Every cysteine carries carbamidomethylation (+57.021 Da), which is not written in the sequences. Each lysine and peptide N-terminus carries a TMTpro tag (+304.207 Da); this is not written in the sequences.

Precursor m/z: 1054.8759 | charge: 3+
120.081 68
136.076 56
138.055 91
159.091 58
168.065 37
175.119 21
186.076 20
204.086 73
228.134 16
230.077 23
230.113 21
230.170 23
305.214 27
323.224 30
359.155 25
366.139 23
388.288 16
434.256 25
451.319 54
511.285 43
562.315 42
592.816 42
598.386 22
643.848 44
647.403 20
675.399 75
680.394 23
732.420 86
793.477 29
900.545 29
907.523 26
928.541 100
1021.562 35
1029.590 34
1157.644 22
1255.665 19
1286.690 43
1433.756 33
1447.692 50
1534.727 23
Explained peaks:
- y1, 175.119
- y13, 1447.692
- y14, 1534.727
- b3, 680.394
- b4, 793.477
- b5, 907.523
- b6, 1021.562
- b8, 1255.665
- immonium F, 120.081
- immonium Y, 136.076
- immonium W, 159.091
- intact tag, 305.214
Proposed sequence: IDFLNNYALFLSPSAQQASW[+31.9898]QVSAR
Estimated probability: 30%
Alternatives: none found
Neutral mass: 3161.606 Da

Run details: The biological material was derived from Homo sapiens. The peptides result from digestion with trypsin. Instrument: Orbitrap Exploris 480 (fragmentation by HCD).